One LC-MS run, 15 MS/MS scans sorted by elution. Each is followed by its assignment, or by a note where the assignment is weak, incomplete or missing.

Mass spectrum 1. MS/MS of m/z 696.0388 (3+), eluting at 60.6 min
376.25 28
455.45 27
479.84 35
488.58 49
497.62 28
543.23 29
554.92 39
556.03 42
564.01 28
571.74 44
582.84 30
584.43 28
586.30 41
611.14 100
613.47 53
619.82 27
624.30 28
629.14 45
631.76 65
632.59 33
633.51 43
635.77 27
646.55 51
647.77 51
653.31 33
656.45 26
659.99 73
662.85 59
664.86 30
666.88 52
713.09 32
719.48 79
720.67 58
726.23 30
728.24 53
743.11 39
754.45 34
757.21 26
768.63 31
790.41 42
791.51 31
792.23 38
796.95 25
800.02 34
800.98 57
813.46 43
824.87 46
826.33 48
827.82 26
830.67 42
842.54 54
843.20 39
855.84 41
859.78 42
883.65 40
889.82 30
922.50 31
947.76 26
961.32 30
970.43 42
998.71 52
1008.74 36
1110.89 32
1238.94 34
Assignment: KAAAQLLQSQAQQSGAQ(deam)QTK - 20%; else KAAAQLLQSQAQQ(deam)SGAQQTK - 5%; else something else - 75%
The doubt is over which residue is modified.
Neutral mass: 2085.095 Da
Peak labels (first sequence): 376.25 = y3, 633.51 = y6, 824.87 = b8, 1110.89 = b11, 556.03 = b11(2+), 1238.94 = b12

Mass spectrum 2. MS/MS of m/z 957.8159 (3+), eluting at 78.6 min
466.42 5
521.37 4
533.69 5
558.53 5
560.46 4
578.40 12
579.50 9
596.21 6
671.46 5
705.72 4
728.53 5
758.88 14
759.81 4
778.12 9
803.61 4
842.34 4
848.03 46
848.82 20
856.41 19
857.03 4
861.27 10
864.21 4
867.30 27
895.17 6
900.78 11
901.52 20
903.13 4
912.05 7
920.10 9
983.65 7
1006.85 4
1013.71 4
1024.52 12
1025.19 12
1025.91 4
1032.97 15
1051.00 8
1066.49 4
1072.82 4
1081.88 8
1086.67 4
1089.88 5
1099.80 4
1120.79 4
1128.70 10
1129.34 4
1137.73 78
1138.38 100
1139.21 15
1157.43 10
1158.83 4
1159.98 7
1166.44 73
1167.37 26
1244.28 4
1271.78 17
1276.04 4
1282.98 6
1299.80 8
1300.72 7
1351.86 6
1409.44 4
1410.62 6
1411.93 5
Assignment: unidentified
Neutral mass: 2870.426 Da

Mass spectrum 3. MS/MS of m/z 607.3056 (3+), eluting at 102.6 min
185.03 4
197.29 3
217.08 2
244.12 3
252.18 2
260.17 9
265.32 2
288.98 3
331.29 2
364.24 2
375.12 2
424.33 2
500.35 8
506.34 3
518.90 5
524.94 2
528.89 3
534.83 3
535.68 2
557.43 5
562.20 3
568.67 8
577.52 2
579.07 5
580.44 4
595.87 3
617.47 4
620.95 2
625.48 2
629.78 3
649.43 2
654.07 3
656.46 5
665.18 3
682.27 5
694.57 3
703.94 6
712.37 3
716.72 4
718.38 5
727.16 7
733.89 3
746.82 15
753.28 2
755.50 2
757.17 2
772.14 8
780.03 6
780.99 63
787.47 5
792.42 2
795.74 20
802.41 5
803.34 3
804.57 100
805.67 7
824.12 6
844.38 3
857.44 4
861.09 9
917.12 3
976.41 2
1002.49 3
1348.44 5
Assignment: VLDSFSN(deam)GMKHLDDLK - 90%
Mods: deamidation on N7; Explained intensity: 57%; Bond coverage: 9 of 15; Neutral mass: 1818.895 Da
Peak labels: 260.17 = y2, 375.12 = y3, 500.35 = y8(2+), 528.89 = y9(2+), 629.78 = y11(2+), 746.82 = y13(2+), 804.57 = y14(2+), 861.09 = y15(2+), 562.20 = b5, 649.43 = b6, 780.99 = b14(2+), 772.14 = b14-18(2+), 795.74 = y14-18(2+) or y14-17(2+)

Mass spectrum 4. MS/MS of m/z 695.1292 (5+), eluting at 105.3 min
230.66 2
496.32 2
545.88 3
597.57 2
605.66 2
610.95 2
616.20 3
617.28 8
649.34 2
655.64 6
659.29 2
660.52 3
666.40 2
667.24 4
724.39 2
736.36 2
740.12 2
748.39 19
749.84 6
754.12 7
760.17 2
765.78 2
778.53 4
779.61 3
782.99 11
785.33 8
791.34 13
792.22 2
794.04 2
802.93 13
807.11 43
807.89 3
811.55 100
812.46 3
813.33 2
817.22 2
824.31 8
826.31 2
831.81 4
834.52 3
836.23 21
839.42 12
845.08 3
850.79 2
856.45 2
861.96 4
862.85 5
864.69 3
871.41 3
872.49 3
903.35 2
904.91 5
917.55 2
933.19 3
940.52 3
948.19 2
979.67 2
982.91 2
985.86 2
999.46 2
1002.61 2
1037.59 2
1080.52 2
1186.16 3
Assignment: MVNN(deam)GHSFNVEYDDSQDKAVLKDGPLTGTYR - 65%; else MVNNGHSFN(deam)VEYDDSQDKAVLKDGPLTGTYR - 15%; else MVN(deam)NGHSFNVEYDDSQDKAVLKDGPLTGTYR - 15%
The doubt is over which residue is modified.
Neutral mass: 3470.610 Da
Peak labels (first sequence): 807.11 = y7, 979.67 = y9, 660.52 = y12(2+), 617.28 = y17(3+), 748.39 = y20(3+), 1186.16 = y21(2+), 791.34 = y21(3+), 871.41 = b8-17

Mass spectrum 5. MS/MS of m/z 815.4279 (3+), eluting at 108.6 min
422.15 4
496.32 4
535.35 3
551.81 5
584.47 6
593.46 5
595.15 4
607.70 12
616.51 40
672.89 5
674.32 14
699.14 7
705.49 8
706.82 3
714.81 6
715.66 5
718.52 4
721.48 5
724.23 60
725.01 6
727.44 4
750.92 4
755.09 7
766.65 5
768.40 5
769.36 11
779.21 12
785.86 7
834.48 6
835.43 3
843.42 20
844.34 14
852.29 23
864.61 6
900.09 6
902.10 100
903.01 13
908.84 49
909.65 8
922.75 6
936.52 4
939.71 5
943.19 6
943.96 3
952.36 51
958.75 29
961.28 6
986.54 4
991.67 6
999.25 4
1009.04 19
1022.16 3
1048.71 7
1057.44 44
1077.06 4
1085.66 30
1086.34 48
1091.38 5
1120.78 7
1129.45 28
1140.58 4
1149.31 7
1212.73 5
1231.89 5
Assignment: WSGPLSLQ(deam)EVDERPQHPLQVK - 60%; else WSGPLSLQEVDERPQ(deam)HPLQVK - 20%; else something else - 20%
The doubt is over which residue is modified.
Neutral mass: 2443.262 Da
Peak labels (first sequence): 584.47 = y5, 721.48 = y6, 616.51 = y10(2+), 674.32 = y11(2+), 908.84 = y15(2+), 952.36 = y16(2+), 1009.04 = y17(2+), 1057.44 = y18(2+), 705.49 = y18(3+), 1086.34 = y19(2+), 1129.45 = y20(2+), 779.21 = y13-18(2+), 843.42 = y14-18(2+), 852.29 = y14(2+) or b8-18

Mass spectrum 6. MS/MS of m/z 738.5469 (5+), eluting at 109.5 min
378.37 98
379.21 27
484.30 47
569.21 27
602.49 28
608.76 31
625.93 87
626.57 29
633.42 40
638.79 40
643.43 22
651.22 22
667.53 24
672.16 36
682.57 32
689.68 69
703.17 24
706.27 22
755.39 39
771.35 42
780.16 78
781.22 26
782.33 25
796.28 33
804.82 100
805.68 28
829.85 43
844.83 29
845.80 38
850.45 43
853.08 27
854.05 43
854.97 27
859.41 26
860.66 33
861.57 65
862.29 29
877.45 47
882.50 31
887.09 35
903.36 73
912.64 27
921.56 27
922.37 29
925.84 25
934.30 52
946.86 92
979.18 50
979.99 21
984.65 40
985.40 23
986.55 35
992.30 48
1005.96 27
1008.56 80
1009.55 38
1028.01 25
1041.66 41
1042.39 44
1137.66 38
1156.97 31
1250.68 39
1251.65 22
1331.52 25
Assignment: LRVDR(cit)NSWQEGDTYTC(cam)VVMHEALHNHYTQK - 30%; else LRVDRN(deam)SWQEGDTYTC(cam)VVMHEALHNHYTQK - 25%; else LRVDRNSWQ(deam)EGDTYTC(cam)VVMHEALHNHYTQK - 20%; else LR(cit)VDRNSWQEGDTYTC(cam)VVMHEALHNHYTQK - 5%; else something else - 20%
The doubt is over which residue is modified.
Neutral mass: 3687.698 Da
Peak labels (first sequence): 934.30 = y15(2+), 984.65 = y16(2+), 1331.52 = y22(2+), 484.30 = b4, 755.39 = b6, 378.37 = b6(2+), 643.43 = b10(2+), 672.16 = b11(2+), 780.16 = b13(2+), 861.57 = b14(2+), 992.30 = b16(2+), 1041.66 = b17(2+), 1156.97 = b19(2+), 921.56 = b23(3+)

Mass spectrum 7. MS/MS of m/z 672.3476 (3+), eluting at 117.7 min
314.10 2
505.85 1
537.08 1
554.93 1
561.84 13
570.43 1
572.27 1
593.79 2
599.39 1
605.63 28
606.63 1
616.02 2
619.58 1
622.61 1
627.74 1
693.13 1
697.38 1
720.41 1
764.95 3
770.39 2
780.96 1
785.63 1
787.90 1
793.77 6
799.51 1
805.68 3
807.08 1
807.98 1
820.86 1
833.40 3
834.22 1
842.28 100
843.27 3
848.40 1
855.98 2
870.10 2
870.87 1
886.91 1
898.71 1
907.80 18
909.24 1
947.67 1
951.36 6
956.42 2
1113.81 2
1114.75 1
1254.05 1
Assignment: ISMPGFKGEGPEVDVN(deam)LPK - 55%; else ISMPGFKGEGPEVDVNLPK picked at isotope +1 - 15%; else something else - 30%
Deamidation and a 13C precursor both add about 1 Da.
Neutral mass: 2014.021 Da
Peak labels (first sequence): 793.77 = y15(2+), 842.28 = y16(2+), 561.84 = y16(3+), 907.80 = y17(2+), 605.63 = y17(3+), 951.36 = y18(2+), 833.40 = y16-18(2+)

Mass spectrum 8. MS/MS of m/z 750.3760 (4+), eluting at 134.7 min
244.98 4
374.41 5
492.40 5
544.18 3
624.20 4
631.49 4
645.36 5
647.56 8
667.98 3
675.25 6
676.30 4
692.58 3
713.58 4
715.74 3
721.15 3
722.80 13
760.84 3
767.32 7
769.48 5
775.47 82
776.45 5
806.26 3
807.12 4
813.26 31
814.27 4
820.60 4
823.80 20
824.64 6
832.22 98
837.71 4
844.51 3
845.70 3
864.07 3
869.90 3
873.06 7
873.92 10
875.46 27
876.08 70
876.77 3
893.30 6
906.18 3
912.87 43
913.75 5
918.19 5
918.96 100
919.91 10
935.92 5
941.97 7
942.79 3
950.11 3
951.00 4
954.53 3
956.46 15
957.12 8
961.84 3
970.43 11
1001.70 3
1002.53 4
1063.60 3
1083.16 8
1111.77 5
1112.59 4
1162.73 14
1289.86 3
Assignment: MLEMGITGPEGHVLSRPEELEAEAVFR picked at isotope +1 - 50%; else MLEMGITGPEGHVLSR(cit)PEELEAEAVFR - 20%; else something else - 30%
Deamidation and a 13C precursor both add about 1 Da.
Neutral mass: 2997.475 Da (M+1 peak)
Peak labels (first sequence): 492.40 = y4, 1063.60 = y9, 823.80 = y14(2+), 873.06 = y15(2+), 970.43 = y17(2+), 1083.16 = y19(2+), 722.80 = y19(3+), 1111.77 = y20(2+), 775.47 = y21(3+), 832.22 = y23(3+), 875.46 = y24(3+), 918.96 = y25(3+), 956.46 = y26(3+), 544.18 = b5-18

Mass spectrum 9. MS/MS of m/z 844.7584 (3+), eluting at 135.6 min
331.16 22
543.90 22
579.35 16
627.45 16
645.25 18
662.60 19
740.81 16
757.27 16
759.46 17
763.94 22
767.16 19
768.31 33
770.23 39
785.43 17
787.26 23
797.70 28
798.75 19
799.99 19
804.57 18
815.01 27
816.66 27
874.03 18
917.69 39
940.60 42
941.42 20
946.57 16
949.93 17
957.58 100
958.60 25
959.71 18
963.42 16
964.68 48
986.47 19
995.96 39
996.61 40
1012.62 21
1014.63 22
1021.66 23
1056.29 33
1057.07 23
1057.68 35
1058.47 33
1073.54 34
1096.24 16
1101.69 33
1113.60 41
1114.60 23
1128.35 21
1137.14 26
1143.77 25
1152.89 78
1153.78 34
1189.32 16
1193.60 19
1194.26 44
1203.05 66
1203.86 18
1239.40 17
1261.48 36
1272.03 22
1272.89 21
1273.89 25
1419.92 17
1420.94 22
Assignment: KVNAEGSVDNVFSQ(deam)VC(cam)THLDALK - 55%; else KVNAEGSVDN(deam)VFSQVC(cam)THLDALK - 25%; else something else - 20%
The doubt is over which residue is modified.
Neutral mass: 2531.253 Da
Peak labels (first sequence): 331.16 = y3, 797.70 = y7, 957.58 = y8, 1419.92 = y12, 995.96 = y18(2+), 1096.24 = y20(2+), 1152.89 = y21(2+), 1203.05 = y22(2+), 785.43 = b8, 1014.63 = b10, 1113.60 = b11, 1101.69 = b20(2+), 1137.14 = b21(2+), 1193.60 = b22(2+) or y22-18(2+), 958.60 = y8+i, 1114.60 = b11+i

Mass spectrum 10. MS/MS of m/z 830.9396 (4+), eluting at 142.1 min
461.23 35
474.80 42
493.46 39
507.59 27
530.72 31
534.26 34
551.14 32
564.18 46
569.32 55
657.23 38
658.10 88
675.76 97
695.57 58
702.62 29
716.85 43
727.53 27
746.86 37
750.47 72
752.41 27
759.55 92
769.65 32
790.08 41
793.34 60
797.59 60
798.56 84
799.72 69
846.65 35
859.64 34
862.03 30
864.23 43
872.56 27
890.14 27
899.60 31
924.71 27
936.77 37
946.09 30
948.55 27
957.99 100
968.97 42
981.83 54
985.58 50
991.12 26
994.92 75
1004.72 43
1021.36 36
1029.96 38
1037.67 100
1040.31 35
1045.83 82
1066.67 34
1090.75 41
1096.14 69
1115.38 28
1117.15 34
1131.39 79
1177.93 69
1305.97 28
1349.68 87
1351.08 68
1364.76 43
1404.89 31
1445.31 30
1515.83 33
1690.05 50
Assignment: IPADQGIAGHVATTGQILN(deam)IPDAYAHPLFYR - 30%; else IPADQGIAGHVATTGQ(deam)ILNIPDAYAHPLFYR - 5%; else something else - 65%
The doubt is over which residue is modified.
Neutral mass: 3319.729 Da
Peak labels (first sequence): 1066.67 = y8, 1349.68 = y11, 1045.83 = y18(2+), 1096.14 = y19(2+), 759.55 = b16(2+), 872.56 = b18(2+), 507.59 = b5-18, 695.57 = y5 or b7

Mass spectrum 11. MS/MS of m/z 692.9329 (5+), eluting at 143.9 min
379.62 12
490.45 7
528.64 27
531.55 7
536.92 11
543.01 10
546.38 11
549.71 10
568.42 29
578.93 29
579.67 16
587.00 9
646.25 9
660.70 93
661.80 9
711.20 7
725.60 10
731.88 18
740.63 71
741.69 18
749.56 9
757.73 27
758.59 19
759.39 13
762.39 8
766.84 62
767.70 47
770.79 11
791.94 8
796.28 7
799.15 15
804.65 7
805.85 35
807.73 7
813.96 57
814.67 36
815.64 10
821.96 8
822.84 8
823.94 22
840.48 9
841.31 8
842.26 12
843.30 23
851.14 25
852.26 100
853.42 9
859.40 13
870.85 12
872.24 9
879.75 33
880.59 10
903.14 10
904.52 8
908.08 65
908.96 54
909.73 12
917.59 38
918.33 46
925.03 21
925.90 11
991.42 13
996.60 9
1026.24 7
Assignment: EGSSHN(deam)WQHIIDQIGMFC(cam)YTGLKPEQVER - 40%; else EGSSHNWQHIIDQIGMFC(cam)YTGLKPEQVER picked at isotope +1 - 25%; else EGSSHNWQ(deam)HIIDQIGMFC(cam)YTGLKPEQVER - 10%; else EGSSHNWQHIIDQ(deam)IGMFC(cam)YTGLKPEQVER - 10%
Neutral mass: 3459.628 Da
Peak labels (first sequence): 578.93 = y10(2+), 740.63 = y12(2+), 813.96 = y13(2+), 879.75 = y14(2+), 908.08 = y15(2+), 762.39 = y19(3+), 799.15 = b7, 823.94 = b14(2+), 852.26 = b15(2+), 918.33 = b16(2+), 991.42 = b17(2+)

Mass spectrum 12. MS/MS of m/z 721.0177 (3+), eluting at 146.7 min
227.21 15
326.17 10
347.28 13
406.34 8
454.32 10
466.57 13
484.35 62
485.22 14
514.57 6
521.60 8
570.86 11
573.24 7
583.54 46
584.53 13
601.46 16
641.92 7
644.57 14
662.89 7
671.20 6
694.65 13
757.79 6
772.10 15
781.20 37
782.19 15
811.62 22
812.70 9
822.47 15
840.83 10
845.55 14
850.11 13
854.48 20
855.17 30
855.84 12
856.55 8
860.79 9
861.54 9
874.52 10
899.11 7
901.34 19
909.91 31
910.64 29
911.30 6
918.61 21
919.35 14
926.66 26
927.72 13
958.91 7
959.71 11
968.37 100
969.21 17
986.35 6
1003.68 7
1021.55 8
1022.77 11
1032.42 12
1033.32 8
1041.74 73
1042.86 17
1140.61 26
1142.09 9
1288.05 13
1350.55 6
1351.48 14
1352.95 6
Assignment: PEVQFSWFVDDVEVHTAR - 99%
Mods: none; Explained intensity: 62%; Bond coverage: 12 of 17; Neutral mass: 2160.031 Da; Termini: one end was not made by the enzyme
Peak labels: 347.28 = y3, 484.35 = y4, 583.54 = y5, 811.62 = y7, 406.34 = y7(2+), 926.66 = y8, 1041.74 = y9, 521.60 = y9(2+), 1140.61 = y10, 570.86 = y10(2+), 644.57 = y11(2+), 781.20 = y13(2+), 854.48 = y14(2+), 918.61 = y15(2+), 968.37 = y16(2+), 227.21 = b2, 454.32 = b4, 601.46 = b5, 874.52 = b7, 1021.55 = b8, 772.10 = y13-18(2+), 845.55 = y14-18(2+), 856.55 = b7-18, 1003.68 = b8-18, 899.11 = b15-18(2+), 485.22 = y4+i, 584.53 = y5+i, 812.70 = y7+i, 927.72 = y8+i, 1042.86 = y9+i

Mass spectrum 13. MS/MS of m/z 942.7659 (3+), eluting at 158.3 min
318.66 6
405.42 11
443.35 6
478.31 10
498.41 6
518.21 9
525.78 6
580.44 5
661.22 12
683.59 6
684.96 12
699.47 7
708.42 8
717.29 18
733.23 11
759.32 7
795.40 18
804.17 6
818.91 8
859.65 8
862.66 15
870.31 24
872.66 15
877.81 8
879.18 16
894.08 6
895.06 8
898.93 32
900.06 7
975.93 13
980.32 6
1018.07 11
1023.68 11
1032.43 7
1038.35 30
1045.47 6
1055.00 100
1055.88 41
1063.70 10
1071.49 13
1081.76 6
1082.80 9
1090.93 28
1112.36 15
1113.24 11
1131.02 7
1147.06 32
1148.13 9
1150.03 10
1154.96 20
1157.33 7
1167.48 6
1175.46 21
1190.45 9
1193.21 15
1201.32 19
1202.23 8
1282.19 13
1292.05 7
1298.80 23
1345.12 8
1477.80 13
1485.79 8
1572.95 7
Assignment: ADMEAQAPAFQAFEDFGTDLTISGHR picked at isotope +1 - 35%; else ADMEAQAPAFQ(deam)AFEDFGTDLTISGHR - 25%; else something else - 40%
Deamidation and a 13C precursor both add about 1 Da.
Neutral mass: 2825.276 Da (M+1 peak)
Peak labels (first sequence): 1055.00 = y19(2+), 1090.93 = y20(2+), 1154.96 = y21(2+), 1190.45 = y22(2+), 518.21 = b5, 717.29 = b7, 1032.43 = b10, 1081.76 = y20-18(2+)

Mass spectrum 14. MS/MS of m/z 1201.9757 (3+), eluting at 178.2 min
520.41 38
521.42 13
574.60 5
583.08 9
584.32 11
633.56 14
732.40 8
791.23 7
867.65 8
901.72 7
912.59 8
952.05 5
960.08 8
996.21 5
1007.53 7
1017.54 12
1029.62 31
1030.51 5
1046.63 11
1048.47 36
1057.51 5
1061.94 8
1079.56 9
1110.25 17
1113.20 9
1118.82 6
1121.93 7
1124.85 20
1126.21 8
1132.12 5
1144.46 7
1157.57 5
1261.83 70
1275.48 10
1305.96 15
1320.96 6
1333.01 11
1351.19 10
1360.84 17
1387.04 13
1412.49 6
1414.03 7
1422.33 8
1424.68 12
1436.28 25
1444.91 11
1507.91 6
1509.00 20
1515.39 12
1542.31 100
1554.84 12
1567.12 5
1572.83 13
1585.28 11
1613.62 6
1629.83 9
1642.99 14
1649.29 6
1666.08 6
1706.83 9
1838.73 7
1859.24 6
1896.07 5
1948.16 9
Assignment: GGAVPIGIGIGNADITEMQTLSFVPDFAVVIPTFR picked at isotope +1 - 90%
Mods: none; Explained intensity: 48%; Bond coverage: 12 of 34; Neutral mass: 3602.905 Da (M+1 peak)
Peak labels: 520.41 = y4, 633.56 = y5, 583.08 = y10(2+), 1261.83 = y11, 1360.84 = y12, 1507.91 = y13, 1554.84 = y29(2+), 1305.96 = b15, 1896.07 = b20, 1048.47 = b22(2+), 1351.19 = b27(2+), 1387.04 = b28(2+), 1436.28 = b29(2+), 1542.31 = b31(2+), 996.21 = b21-18(2+), 1113.20 = b23-18(2+), 521.42 = y4+i

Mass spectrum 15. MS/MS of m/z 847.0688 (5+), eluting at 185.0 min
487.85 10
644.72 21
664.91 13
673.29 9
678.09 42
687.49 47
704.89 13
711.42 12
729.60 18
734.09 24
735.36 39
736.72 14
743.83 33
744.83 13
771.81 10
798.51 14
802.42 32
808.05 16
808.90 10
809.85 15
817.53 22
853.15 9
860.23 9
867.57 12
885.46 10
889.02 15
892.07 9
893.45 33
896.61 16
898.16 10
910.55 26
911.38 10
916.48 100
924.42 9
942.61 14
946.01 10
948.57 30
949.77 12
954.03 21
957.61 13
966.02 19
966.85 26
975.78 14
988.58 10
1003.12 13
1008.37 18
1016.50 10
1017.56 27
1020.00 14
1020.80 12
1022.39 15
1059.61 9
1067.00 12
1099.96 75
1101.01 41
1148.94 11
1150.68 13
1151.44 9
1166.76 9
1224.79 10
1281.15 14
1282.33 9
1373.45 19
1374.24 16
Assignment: LLSHSLLVTLASHLPSDFTPAVHASLDKFLANVSTVLTSK picked at isotope +1 - 20%; else LLSHSLLVTLASHLPSDFTPAVHASLDKFLAN(deam)VSTVLTSK - 15%; else something else - 65%
Deamidation and a 13C precursor both add about 1 Da.
Neutral mass: 4230.308 Da (M+1 peak)
Peak labels (first sequence): 735.36 = y7, 948.57 = y9, 1099.96 = y21(2+), 1281.15 = y24(2+), 743.83 = b14(2+), 893.45 = b17(2+), 1059.61 = b10-18, 1373.45 = y26(2+) or y39(3+)

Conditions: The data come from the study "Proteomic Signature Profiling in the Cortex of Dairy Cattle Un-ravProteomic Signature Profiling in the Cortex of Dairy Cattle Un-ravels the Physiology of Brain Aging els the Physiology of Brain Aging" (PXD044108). The analysed material came from Bos taurus. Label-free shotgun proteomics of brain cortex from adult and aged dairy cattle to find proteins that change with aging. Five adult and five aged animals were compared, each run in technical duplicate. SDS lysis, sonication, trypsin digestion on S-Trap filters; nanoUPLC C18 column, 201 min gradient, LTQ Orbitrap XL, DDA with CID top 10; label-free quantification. Recorded for this sample: material: brain cortex; health: healthy; treatment: aged (16-24 years). Digestion was done with trypsin. Fragmentation by CID. The fragment scans are low resolution (about ±0.5 m/z).